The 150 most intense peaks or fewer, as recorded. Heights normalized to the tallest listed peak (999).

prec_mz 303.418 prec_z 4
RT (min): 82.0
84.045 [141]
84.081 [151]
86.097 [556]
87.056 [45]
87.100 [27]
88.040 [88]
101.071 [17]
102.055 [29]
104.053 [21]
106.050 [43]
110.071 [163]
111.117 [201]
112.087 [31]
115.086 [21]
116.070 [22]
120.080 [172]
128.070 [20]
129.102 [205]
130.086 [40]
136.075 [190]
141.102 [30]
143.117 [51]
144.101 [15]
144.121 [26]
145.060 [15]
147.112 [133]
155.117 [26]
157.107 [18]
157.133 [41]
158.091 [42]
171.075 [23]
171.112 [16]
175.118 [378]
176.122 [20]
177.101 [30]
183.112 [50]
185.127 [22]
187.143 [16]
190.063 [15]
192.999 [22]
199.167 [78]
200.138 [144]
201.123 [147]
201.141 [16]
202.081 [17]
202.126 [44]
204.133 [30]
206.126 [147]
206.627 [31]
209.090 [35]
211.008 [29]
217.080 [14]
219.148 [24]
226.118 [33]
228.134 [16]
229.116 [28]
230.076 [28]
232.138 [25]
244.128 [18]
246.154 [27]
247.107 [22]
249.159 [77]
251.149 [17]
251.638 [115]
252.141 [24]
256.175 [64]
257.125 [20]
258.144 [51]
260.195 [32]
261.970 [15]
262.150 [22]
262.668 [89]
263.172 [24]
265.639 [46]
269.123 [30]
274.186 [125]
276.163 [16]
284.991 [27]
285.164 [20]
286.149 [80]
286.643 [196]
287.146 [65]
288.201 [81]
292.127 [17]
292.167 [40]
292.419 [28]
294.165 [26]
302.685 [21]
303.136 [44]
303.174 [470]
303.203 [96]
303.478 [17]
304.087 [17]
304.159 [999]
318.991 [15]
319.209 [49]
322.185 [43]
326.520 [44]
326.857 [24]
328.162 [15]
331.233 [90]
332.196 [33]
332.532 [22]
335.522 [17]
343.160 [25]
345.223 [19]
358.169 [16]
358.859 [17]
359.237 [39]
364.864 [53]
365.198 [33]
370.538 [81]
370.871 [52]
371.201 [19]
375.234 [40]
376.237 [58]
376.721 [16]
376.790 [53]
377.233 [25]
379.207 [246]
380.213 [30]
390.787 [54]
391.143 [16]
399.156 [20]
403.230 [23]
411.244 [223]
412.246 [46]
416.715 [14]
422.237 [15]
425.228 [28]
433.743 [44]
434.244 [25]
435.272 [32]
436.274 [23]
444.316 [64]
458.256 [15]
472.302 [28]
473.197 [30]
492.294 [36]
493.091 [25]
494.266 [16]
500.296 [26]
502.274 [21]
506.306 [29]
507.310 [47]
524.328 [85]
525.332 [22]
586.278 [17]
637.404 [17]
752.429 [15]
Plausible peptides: {"TDKNDLLHVR": "99%"}
Cleavages seen: 9 of 9
Cleavage: one end was not made by the enzyme
Stretches of unproven order: none
Fragment matches:
ion	m/z
immonium L/I	86.097
y_1	175.118
y_3	411.244
immonium H	110.071
immonium K-NH3	84.081
y_3²⁺	206.126
y_2	274.186
y_4²⁺	262.668
immonium D	88.040
y_4	524.328
y_9³⁺	370.538
y_2-H2O	256.175
y_9³⁺ iso1	370.871
y_5²⁺	319.209
y_3 iso1	412.246
immonium N	87.056
y_7²⁺	433.743
y_1-NH3	158.091
y_8³⁺	332.196
y_3²⁺ iso1	206.627
immonium R-NH3	112.087
int DKND	473.197
y_7-NH3²⁺	425.228
immonium L/I iso1	87.100
int NDL	343.160
y_7²⁺ iso1	434.244
y_4²⁺ iso1	263.172
y_4 iso1	525.332
y_8³⁺ iso1	332.532
y_1 iso1	176.122
y_1-H2O	157.107
int DKN	358.169
y_6²⁺	376.721
b_2	217.080

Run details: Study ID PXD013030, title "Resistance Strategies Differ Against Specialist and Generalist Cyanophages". Sample conditions: organism: Synechococcus; treatment: cyanophage infection. The proteins had been digested by trypsin. Run on Q Exactive, fragmented with HCD.